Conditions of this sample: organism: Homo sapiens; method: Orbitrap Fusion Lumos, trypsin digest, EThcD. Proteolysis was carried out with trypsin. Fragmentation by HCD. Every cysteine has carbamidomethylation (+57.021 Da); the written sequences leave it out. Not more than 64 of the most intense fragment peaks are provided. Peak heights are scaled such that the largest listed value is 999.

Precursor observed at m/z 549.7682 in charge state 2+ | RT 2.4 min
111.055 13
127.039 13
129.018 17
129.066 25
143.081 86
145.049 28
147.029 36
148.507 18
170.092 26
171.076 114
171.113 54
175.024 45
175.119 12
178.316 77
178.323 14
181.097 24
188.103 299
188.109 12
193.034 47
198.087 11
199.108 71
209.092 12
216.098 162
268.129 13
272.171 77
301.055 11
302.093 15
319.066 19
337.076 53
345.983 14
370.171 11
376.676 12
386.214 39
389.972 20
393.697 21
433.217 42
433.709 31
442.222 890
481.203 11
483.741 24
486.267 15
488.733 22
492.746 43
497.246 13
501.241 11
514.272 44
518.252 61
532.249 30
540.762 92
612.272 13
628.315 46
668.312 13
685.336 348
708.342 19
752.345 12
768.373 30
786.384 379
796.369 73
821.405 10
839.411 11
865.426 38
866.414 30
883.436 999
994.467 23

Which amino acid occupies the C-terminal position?
Arginine, symbol R.

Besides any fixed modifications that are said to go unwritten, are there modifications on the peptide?
No, none.

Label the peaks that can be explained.
175.119 (y1 +R); 272.171 (y2 +P); 386.214 (y3 +N); 514.272 (y4 +Q); 628.315 (y5 +N); 685.336 (y6 +G); 786.384 (y7 +T); 393.697 (y7 2+); 883.436 (y8 +P); 442.222 (y8 2+); 492.746 (y9 2+ +T); 216.098 (b2 +NT); 497.246 (y4-NH3); 668.312 (y6-NH3); 768.373 (y7-H2O); 865.426 (y8-H2O); 866.414 (y8-NH3); 433.217 (y8-H2O 2+); 433.709 (y8-NH3 2+); 483.741 (y9-H2O 2+); 198.087 (b2-H2O); 188.103 (a2); 540.762 (prec-H2O 2+); 171.113 (internal TP-CO); 181.097 (internal TP-H2O); 199.108 (internal TP); 370.171 (internal PTGN); 612.272 (internal PTGNQN)

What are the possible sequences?
NTPTGNQNPR
Conf.: firm

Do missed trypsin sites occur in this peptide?
It has none.

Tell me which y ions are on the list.
y1, y2, y3, y4, y5, y6, y7, y8 and y9.